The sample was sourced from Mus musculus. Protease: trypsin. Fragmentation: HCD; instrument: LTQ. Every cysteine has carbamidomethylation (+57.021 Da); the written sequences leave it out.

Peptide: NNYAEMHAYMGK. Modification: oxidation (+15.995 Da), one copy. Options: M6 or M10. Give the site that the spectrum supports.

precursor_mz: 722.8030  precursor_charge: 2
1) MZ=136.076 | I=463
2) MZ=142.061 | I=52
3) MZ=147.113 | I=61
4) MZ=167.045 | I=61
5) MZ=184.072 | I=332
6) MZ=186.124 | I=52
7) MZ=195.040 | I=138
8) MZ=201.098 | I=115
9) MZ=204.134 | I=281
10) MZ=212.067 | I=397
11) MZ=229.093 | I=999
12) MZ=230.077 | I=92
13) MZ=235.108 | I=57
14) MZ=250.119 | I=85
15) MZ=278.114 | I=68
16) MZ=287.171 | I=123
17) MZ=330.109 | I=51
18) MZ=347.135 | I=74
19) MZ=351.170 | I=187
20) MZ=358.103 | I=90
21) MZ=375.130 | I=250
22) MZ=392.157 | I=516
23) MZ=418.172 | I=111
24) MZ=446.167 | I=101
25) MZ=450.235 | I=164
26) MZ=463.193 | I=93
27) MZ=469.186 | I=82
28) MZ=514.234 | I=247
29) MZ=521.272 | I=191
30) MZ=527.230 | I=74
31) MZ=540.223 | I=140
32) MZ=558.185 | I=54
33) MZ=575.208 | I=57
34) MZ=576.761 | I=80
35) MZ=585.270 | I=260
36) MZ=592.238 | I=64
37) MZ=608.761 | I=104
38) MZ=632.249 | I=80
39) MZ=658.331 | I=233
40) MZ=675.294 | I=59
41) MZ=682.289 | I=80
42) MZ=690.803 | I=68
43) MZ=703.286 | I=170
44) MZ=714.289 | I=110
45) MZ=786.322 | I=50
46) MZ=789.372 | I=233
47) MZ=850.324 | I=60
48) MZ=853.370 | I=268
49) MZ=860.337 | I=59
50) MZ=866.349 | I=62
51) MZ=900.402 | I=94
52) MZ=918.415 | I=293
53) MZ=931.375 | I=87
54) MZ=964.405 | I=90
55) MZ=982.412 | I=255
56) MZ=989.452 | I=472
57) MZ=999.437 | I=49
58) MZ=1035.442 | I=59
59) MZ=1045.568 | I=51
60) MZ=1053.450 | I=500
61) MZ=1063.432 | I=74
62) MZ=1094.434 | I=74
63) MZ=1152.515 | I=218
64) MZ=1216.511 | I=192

The ion evidence from y3 at 351.170, y4 at 514.234 and y5 at 585.270 matches a modified M10 and not a modification on M6. With the modification at M10, the peptide reads NNYAEMHAYM(+15.99)GK.

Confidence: 0.99
Assignments:
147.113  y1
204.134  y2
351.170  y3
514.234  y4
585.270  y5
853.370  y7
982.412  y8
1053.450  y9
527.230  y9^2
1216.511  y10
608.761  y10^2
229.093  b2
392.157  b3
463.193  b4
592.238  b5
860.337  b7
931.375  b8
1094.434  b9
186.124  y2-H2O
287.171  y3-CH4SO
450.235  y4-CH4SO
521.272  y5-CH4SO
658.331  y6-CH4SO
789.372  y7-CH4SO
918.415  y8-CH4SO
964.405  y8-H2O
989.452  y9-CH4SO
1035.442  y9-H2O
1152.515  y10-CH4SO
576.761  y10-CH4SO^2
212.067  b2-NH3
375.130  b3-NH3
446.167  b4-NH3
575.208  b5-NH3
201.098  a2
690.803  precursor-CH4SO^2
714.289  precursor-NH3^2
235.108  int(YA)
250.119  int(NY-CO)
278.114  int(NY)
469.186  int(AEMH)
136.076  Imm-Y